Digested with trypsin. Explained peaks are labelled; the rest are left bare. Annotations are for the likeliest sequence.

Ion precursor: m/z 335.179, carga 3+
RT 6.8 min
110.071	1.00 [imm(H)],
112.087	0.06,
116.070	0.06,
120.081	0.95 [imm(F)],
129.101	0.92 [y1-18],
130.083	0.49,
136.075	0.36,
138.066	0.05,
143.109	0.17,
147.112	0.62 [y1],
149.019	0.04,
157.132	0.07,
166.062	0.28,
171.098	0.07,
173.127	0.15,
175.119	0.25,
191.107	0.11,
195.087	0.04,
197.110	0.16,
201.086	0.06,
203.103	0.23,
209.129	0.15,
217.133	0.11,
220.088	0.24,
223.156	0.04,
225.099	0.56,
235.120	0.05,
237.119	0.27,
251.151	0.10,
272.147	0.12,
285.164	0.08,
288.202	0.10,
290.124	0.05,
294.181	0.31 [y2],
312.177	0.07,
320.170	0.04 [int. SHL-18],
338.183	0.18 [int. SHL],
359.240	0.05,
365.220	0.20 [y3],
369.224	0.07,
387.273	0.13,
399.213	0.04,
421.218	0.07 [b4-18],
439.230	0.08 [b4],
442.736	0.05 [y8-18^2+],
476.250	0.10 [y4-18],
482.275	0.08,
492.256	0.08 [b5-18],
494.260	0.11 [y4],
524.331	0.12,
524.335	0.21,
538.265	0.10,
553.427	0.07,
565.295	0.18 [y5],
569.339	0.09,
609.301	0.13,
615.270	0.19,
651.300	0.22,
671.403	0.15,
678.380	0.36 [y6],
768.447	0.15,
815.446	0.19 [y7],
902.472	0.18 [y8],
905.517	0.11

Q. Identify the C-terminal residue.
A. That is lysine (K).

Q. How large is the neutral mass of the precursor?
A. M = (m/z − 1.00728) × 3 = 1002.515 Da.

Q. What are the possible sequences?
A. TSHLAEAFK, probability 99%

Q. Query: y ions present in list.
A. y1, y2, y3, y4, y5, y6, y7 and y8.